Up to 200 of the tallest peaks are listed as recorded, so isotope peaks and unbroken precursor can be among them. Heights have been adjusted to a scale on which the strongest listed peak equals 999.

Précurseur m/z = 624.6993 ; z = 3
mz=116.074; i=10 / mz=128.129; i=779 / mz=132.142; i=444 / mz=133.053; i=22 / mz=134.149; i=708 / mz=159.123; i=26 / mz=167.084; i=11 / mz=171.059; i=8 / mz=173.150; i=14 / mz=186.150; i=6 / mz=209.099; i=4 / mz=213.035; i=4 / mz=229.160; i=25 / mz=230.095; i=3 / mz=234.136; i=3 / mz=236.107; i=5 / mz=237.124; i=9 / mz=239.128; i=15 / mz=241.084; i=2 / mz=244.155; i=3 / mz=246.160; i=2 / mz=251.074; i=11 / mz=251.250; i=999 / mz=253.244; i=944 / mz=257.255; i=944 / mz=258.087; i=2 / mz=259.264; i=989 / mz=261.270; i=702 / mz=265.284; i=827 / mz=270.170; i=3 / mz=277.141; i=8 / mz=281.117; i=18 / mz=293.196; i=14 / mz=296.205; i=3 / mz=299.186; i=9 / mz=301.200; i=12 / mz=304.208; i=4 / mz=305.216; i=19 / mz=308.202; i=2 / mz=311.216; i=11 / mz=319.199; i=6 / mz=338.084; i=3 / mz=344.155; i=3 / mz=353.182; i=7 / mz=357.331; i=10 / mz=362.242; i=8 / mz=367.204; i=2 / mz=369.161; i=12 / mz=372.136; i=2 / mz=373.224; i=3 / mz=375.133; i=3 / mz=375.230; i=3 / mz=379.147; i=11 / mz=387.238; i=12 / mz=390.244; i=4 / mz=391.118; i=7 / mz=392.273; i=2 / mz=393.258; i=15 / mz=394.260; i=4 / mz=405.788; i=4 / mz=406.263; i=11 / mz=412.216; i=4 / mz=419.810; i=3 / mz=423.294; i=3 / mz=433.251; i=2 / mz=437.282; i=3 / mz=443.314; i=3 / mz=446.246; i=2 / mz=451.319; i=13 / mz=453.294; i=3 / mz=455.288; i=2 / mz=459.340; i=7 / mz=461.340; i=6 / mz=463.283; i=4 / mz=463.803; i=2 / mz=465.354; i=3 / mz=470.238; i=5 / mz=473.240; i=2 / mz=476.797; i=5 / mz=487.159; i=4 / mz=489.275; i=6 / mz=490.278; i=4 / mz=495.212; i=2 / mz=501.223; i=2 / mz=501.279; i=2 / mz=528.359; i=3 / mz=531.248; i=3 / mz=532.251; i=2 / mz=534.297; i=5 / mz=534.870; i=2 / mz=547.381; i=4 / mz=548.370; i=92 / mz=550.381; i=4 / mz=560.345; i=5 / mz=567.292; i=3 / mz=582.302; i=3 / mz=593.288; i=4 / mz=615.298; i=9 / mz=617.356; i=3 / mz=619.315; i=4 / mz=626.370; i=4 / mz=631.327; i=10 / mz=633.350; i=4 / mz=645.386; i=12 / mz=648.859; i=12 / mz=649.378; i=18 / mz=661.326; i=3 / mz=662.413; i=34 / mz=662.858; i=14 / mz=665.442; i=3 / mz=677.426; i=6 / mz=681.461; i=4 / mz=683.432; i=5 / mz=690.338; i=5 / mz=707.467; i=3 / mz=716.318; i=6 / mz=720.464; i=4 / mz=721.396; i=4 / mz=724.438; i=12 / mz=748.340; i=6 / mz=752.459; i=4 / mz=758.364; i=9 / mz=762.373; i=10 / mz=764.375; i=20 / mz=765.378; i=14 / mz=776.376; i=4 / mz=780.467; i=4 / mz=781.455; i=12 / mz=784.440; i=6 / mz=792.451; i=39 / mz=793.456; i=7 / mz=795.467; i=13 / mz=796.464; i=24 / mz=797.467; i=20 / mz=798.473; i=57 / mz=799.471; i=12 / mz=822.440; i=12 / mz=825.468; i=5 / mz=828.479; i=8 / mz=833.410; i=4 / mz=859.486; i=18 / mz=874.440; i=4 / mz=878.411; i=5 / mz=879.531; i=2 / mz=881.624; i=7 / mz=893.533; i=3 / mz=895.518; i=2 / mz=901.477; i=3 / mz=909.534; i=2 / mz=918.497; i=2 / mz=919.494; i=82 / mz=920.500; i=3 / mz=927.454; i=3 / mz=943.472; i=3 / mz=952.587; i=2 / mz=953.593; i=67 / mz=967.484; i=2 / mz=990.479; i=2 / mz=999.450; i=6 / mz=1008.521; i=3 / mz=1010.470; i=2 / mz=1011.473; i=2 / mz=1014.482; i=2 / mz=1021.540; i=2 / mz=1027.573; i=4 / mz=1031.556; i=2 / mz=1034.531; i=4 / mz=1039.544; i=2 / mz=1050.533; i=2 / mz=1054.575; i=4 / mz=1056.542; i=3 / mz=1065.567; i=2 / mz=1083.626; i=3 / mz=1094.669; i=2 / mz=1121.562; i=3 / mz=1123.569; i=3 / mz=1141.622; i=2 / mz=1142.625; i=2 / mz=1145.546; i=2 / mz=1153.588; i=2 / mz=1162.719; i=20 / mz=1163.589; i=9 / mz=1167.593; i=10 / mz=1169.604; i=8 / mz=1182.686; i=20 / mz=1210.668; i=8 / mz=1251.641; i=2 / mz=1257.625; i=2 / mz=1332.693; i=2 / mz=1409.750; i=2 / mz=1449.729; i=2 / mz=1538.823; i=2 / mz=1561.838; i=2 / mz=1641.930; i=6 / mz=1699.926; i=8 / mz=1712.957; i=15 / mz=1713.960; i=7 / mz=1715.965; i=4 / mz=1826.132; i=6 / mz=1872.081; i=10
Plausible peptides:
* [+304.2071]-TK[+304.2071]DPC[+57.0215]NPK[+304.2071] | 0.90
Modified residues: a TMTpro tag on the N-terminus, a TMTpro tag on K2, carbamidomethylation on C5 and a TMTpro tag on K8; Elemental formula: C63[13C]21H141N15[15N]6O23S; Theoretical neutral mass: 1871.0757 Da; Backbone bonds with an ion: 7 of 7; Measured neutral mass: 1871.076 Da
Identified fragments: 128.129 [reporter ion], 134.149 [reporter ion], 132.142 [reporter ion], 548.370 [y2], 919.494 [y5], 953.593 [b3], 662.413 [y3], 662.858 [b6++], 451.319 [y1], 822.440 [y4], 645.386 [y3-NH3], 406.263 [b1], 1872.081 [p], 1210.668 [b5], 1034.531 [y6], 920.500 [y5 isotope]

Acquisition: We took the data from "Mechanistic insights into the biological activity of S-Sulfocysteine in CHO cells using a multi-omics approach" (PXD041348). The biological source of the sample is Cricetulus griseus. Recorded for this sample: run type: fraction series; strain: CHO-K1 GS; material: cells; extract: tryptic peptides, high pH reversed-phase fraction; fraction: fraction 3. Digestion protease: trypsin. Instrument | timsTOF Pro.